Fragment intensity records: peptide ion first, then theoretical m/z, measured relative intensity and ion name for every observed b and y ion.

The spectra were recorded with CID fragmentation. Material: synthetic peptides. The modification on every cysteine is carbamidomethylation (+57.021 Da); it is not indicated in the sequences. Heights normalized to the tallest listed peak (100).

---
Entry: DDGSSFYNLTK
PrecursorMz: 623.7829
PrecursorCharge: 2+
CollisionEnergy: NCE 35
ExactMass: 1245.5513
mass_to_charge: [231.061, 248.160, 288.083, 361.245, 375.115, 436.729, 462.147, 475.287, 480.245, 508.756, 566.269, 609.215, 638.351, 772.278, 785.419, 872.451, 886.321, 959.483, 999.405, 1016.505, 1100.453]
int: [15, 27, 13, 14, 27, 2, 9, 39, 2, 13, 6, 25, 72, 20, 56, 100, 7, 17, 33, 35, 16]
label: ["b2", "y2", "b3", "y3", "b4", "y7 2+", "b5", "y4", "y8 2+", "y9 2+", "y10 2+", "b6", "y5", "b7", "y6", "y7", "b8", "y8", "b9", "y9", "b10"]

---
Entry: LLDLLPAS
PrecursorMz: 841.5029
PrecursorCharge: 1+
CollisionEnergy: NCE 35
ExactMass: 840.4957
mass_to_charge: [274.140, 342.202, 387.224, 455.286, 568.370, 665.423, 736.460]
int: [4, 20, 4, 41, 100, 2, 11]
label: ["y3", "b3", "y4", "b4", "b5", "b6", "b7"]

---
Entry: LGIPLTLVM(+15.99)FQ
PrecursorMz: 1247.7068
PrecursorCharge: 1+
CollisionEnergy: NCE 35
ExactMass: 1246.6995
mass_to_charge: [381.250, 441.180, 494.334, 540.249, 595.381, 653.333, 708.465, 754.380, 807.534, 867.464, 954.569, 964.517, 1101.638, 1134.623]
int: [2, 8, 4, 11, 16, 11, 28, 25, 53, 2, 48, 35, 100, 4]
label: ["b4", "y3", "b5", "y4", "b6", "y5", "b7", "y6", "b8", "y7", "b9", "y8", "b10", "y10"]

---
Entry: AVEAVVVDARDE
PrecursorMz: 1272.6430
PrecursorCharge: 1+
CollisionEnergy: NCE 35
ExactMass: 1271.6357
mass_to_charge: [371.193, 419.188, 470.261, 490.226, 569.329, 605.253, 668.398, 704.321, 783.425, 803.389, 854.462, 902.458, 973.495, 1010.563, 1102.537, 1125.590, 1201.606]
int: [1, 3, 7, 100, 10, 7, 3, 4, 4, 4, 1, 3, 76, 27, 3, 81, 3]
label: ["b4", "y3", "b5", "y4", "b6", "y5", "b7", "y6", "b8", "y7", "b9", "y8", "y9", "b10", "y10", "b11", "y11"]

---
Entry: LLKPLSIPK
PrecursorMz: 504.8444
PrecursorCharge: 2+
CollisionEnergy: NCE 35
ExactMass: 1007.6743
mass_to_charge: [226.665, 227.175, 244.166, 355.270, 357.250, 383.265, 391.760, 444.282, 448.302, 652.439, 654.419, 765.523, 782.513, 862.576, 895.598]
int: [6, 7, 19, 2, 1, 11, 64, 2, 10, 1, 100, 21, 32, 1, 1]
label: ["b4 2+", "b2", "y2", "b3", "y3", "b7 2+", "y7 2+", "y4", "y8 2+", "b6", "y6", "b7", "y7", "b8", "y8"]

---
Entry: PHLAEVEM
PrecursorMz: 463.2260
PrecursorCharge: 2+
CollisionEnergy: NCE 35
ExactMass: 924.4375
mass_to_charge: [150.058, 235.119, 279.101, 324.179, 348.203, 378.169, 388.701, 419.240, 507.212, 548.283, 578.249, 647.351, 691.333, 776.394]
int: [27, 8, 18, 5, 5, 15, 36, 7, 4, 28, 4, 69, 2, 100]
label: ["y1", "b2", "y2", "b6 2+", "b3", "y3", "b7 2+", "b4", "y4", "b5", "y5", "b6", "y6", "b7"]